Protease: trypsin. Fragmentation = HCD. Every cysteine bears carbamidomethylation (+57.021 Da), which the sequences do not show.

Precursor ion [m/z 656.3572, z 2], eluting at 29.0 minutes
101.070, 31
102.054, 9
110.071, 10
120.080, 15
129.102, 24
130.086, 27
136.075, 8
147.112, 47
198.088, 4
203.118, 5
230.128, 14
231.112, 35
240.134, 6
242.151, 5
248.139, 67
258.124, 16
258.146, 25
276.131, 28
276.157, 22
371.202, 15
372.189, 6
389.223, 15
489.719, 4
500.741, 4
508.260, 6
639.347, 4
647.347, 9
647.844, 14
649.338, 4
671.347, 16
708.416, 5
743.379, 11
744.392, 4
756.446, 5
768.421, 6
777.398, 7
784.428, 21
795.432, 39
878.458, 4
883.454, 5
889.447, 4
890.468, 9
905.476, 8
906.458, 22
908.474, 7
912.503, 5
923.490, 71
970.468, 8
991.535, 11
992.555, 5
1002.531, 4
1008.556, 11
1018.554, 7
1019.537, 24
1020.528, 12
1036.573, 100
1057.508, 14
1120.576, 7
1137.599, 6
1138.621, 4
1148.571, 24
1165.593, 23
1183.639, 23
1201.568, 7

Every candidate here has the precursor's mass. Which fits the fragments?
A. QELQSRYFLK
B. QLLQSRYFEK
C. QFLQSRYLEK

Answer: C (QFLQSRYLEK).

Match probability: 99%
Fragment annotation:
mz,ion
1036.573,b8+
923.490,b7+
248.139,a2+
147.112,y1+
795.432,y6+
101.070,a1+
276.131,b2+
130.086,y1-NH3+
258.146,y2-H2O+
1019.537,b8-NH3+
129.102,y1-H2O+
1148.571,b9-NH3+
1165.593,b9+
1183.639,y9+
276.157,y2+
906.458,b7-NH3+
258.124,b2-H2O+
389.223,b3+
120.080,Imm-F
371.202,b3-H2O+
647.844,precursor-NH3++
743.379,b6-NH3+
1008.556,a8+
102.054,Imm-E
647.347,precursor-H2O++
136.075,Imm-Y
905.476,b7-H2O+
1018.554,b8-H2O+
372.189,b3-NH3+
1137.599,a9+
708.416,y5+
242.151,internal LQ
Looks chimeric with: GSALRGELQSSDLFHHSK, charge 3, m/z 657.00; its peaks: y4+ 508.260, b7+ 671.347, y6+ 768.421, b8+ 784.428, y8+ 970.468, y9+ 1057.508